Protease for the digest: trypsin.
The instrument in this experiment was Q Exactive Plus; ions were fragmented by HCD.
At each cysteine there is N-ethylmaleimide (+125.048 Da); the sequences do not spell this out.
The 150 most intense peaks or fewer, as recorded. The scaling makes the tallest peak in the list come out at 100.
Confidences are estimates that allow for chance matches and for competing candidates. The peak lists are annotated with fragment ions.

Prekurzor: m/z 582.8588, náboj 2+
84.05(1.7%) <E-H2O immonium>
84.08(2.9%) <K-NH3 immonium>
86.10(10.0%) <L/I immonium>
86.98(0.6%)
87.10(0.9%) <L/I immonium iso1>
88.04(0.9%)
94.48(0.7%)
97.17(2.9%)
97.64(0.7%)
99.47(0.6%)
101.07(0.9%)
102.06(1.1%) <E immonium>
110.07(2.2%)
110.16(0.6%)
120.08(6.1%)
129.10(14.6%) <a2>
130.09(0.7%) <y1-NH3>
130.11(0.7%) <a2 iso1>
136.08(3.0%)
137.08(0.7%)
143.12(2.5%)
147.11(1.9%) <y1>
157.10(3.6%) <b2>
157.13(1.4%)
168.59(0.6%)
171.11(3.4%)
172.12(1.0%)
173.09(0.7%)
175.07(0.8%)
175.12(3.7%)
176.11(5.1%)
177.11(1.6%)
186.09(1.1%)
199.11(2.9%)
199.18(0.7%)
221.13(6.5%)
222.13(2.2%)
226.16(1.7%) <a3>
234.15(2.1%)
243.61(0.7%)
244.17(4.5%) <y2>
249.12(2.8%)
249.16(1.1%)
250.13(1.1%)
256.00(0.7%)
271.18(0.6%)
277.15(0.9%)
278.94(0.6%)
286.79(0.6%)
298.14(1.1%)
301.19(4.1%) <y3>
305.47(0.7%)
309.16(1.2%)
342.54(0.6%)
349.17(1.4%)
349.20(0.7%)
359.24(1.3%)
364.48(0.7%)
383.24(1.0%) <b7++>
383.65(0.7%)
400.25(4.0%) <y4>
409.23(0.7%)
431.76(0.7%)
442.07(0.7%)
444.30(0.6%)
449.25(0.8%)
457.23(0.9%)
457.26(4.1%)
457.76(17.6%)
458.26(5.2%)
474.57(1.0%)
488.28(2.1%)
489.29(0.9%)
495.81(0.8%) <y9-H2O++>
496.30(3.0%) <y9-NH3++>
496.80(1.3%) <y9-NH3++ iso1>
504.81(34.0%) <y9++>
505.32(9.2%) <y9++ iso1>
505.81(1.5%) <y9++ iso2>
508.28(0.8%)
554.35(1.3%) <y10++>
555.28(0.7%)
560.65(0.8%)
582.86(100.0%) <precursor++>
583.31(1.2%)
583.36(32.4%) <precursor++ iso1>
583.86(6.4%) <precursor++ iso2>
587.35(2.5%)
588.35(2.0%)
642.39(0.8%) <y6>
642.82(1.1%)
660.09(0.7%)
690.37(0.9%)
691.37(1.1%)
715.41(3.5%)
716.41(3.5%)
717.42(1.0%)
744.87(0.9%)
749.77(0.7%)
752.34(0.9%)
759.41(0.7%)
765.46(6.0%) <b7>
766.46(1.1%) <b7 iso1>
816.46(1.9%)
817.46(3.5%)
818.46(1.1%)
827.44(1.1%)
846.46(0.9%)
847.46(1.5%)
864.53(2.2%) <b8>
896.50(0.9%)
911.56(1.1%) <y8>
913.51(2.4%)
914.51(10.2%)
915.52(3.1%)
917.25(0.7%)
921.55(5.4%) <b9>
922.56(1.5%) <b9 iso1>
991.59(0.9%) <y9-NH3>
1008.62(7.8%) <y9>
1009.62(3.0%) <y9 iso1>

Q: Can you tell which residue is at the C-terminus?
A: It is lysine (K).

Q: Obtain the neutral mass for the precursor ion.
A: Subtract 1.00728 from the m/z and multiply the result by 2: 1163.703 Da.

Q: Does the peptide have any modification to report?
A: The answer is no.

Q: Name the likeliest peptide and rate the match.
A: GVPLRLEVGPK 0.99
Likely interfering peptide: FTPTQVEAIR (2+), giving y1 175.12, b2 249.12, y3 359.24, y4 488.28, y5 587.35, y6 715.41, y7 816.46, y8 913.51